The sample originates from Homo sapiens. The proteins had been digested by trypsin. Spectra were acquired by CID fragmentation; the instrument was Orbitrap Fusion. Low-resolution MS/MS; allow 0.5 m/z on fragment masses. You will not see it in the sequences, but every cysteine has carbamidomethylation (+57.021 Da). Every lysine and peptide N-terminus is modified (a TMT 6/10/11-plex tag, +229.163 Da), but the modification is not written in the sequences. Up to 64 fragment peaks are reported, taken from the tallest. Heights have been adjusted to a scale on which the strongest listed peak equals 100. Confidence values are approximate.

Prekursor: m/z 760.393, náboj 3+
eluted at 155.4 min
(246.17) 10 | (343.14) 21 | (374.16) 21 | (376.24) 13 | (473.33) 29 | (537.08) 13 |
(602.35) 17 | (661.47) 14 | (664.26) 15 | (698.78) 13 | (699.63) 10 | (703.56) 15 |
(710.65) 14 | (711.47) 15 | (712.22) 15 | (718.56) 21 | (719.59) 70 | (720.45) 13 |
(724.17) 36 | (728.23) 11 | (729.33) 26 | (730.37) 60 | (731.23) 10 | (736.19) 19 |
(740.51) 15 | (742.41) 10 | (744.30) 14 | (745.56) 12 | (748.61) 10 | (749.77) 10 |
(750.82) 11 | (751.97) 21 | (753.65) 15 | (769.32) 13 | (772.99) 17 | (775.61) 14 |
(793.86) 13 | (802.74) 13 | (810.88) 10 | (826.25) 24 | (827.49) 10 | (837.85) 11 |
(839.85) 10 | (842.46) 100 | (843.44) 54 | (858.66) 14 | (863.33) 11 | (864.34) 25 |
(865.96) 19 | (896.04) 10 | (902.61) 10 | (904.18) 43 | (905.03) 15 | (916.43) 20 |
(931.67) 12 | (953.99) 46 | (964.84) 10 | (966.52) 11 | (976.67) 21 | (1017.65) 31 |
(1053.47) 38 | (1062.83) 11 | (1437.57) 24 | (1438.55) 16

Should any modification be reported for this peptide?
No modification to report.

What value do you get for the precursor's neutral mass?
Multiplying (m/z − 1.00728) by 3 gives a neutral mass of 2278.157 Da.

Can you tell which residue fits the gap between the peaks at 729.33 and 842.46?
The gap equals 113.13 and corresponds to leucine or isoleucine (L/I), which has a residue mass of 113.08.

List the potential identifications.
IPMSALPYCTWQEVQAR (99%)

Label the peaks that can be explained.
* 246.17 = y2+
* 374.16 = y3+
* 473.33 = y4+
* 602.35 = y5+
* 730.37 = y6+
* 916.43 = y7+
* 1437.57 = y11+
* 719.59 = y11++
* 343.14 = b1+
* 729.33 = b5+
* 842.46 = b6+
* 839.85 = b12++
* 904.18 = b13++
* 1053.47 = b16++
* 711.47 = b5-H2O+
* 775.61 = b11++ or y12++
* 1017.65 = b15++ or y8+
* 731.23 = y6+ 13C
* 843.44 = b6+ 13C
* 1438.55 = y11+ 13C

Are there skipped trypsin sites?
Missed sites: 0.

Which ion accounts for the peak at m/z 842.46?
That peak, m/z 842.46, is b6+: the first 6 residues (IPMSAL), charge 1+.